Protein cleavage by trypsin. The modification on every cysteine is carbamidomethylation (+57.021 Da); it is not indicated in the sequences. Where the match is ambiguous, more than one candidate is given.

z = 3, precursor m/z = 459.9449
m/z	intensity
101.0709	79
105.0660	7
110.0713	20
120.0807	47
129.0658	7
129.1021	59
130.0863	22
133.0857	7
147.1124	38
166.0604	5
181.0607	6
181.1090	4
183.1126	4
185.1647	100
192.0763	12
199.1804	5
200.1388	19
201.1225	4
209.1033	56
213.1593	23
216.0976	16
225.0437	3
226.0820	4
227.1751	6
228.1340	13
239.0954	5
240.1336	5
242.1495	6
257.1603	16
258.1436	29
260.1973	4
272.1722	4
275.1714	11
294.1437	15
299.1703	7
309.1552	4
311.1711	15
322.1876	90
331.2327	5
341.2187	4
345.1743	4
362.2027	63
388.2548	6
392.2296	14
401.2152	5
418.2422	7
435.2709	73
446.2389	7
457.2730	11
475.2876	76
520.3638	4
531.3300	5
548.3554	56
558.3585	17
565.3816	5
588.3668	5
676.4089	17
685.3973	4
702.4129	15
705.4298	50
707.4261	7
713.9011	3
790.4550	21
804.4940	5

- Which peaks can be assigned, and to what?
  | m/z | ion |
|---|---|
| 101.0709 | Q immonium |
| 110.0713 | H immonium |
| 129.1021 | y1-H2O |
| 130.0863 | y1-NH3 |
| 147.1124 | y1 |
| 181.1090 | a2 |
| 183.1126 | internal-LS-H2O |
| 199.1804 | internal-LL-CO |
| 200.1388 | internal-NI-CO |
| 201.1225 | internal-LS |
| 209.1033 | b2 |
| 216.0976 | internal-SQ |
| 227.1751 | internal-LL |
| 228.1340 | internal-NI |
| 242.1495 | internal-LQ |
| 257.1603 | y2-H2O |
| 258.1436 | y2-NH3 |
| 275.1714 | y2 |
| 322.1876 | b3 |
| 341.2187 | internal-NIL |
| 345.1743 | y3-NH3 |
| 362.2027 | y3 |
| 435.2709 | b4 |
| 457.2730 | y4-H2O |
| 475.2876 | y4 |
| 520.3638 | a5 |
| 548.3554 | b5 |
| 588.3668 | y5 |
| 676.4089 | b6 |
| 702.4129 | y6 |
| 790.4550 | b7 |

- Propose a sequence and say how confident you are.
  AHLLLQNILSQK (99%)
Looks chimeric with: IVFGLGAIK, 2+, precursor 459.29. Ions: b2 213.1593, y2 260.1973, y3 331.2327, y4 388.2548, y6 558.3585, y7 705.4298, y8 804.4940